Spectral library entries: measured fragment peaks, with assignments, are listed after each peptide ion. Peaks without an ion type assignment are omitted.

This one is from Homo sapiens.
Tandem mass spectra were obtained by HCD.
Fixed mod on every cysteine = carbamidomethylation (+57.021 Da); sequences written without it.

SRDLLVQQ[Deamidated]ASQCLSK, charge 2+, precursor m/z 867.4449
101.071	14	imm Q
129.103	82	y1-H2O
130.087	34	y1-NH3
133.043	13	imm C(cam)
147.113	79	y1
216.135	24	y2-H2O
234.146	100	y2
347.229	24	y3
359.169	27	b3
471.260	13	b8²⁺
507.263	43	y4
585.339	47	b5
684.405	70	b6
694.333	22	b12²⁺
793.384	18	y7
812.463	36	b7
858.444	60	p-H2O²⁺
922.427	24	y8
941.506	54	b8
1012.534	28	b9
1050.491	23	y9
1099.577	27	b10
1149.560	24	y10
1227.638	43	b11
1387.655	25	b12
1472.719	12	y13-H2O
1473.737	13	y13-NH3
1500.740	34	b13
Match confidence: secure

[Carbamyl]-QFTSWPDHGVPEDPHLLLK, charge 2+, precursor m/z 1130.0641
147.113	9	y1
172.072	47	b1
207.124	9	internal-PH-CO
235.119	46	internal-PH
260.196	10	y2
274.119	11	internal-SW
319.139	30	b2
348.203	35	internal-PHL
350.146	10	internal-PDH
373.281	18	y3
402.177	18	b3-H2O
407.166	11	internal-PDHG
420.187	18	b3
461.286	31	internal-PHLL
486.365	20	y4
489.209	33	b4-H2O
506.236	38	internal-PDHGV
574.371	22	internal-PHLLL
675.287	9	b5-H2O
689.326	16	internal-PEDPHL
720.477	100	y6
783.921	9	y14²⁺
887.382	10	b15²⁺
1061.601	43	y9
1099.465	12	b9
1198.529	23	b10
1217.687	12	y11
1354.748	14	y12
1539.651	27	b13
1566.823	32	y14
Match confidence: secure

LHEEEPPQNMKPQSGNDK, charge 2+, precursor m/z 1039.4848
110.072	26	imm H
129.102	18	y1-H2O
251.150	89	b2
380.194	52	b3
509.236	36	b4
520.236	15	y5
525.195	14	internal-HEEE
638.279	100	b5
696.351	36	internal-PPQNMK
720.853	19	y13²⁺
721.348	20	y13²⁺ iso1
745.347	93	y7
873.438	15	y8
982.944	16	y17²⁺
983.445	23	y17²⁺ iso1
1343.629	13	y12
1423.669	22	y13-NH3
1440.693	97	y13
1827.809	13	y16
Match confidence: secure

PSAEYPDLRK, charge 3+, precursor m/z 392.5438
129.103	7	y1-H2O
131.083	17	internal-SA-CO
136.077	99	imm Y
157.099	13	a2
159.078	30	internal-SA
167.083	11	b2-H2O
185.093	16	b2
201.089	11	internal-AE
208.654	20	y3²⁺
238.120	15	b3-H2O
256.130	17	b3
265.121	9	internal-EY-CO
288.121	34	internal-SAE
293.116	7	internal-EY
303.216	7	y2
314.695	52	y5²⁺
357.180	16	a4
385.175	62	b4
396.227	17	y6²⁺
416.301	90	y3
451.744	7	y7-H2O²⁺
496.266	8	y8²⁺
520.243	16	a5
531.330	55	y4
539.784	14	y9²⁺
548.239	15	b5
610.377	8	y5-H2O
628.383	100	y5
791.446	24	y6
920.492	10	y7
Match confidence: secure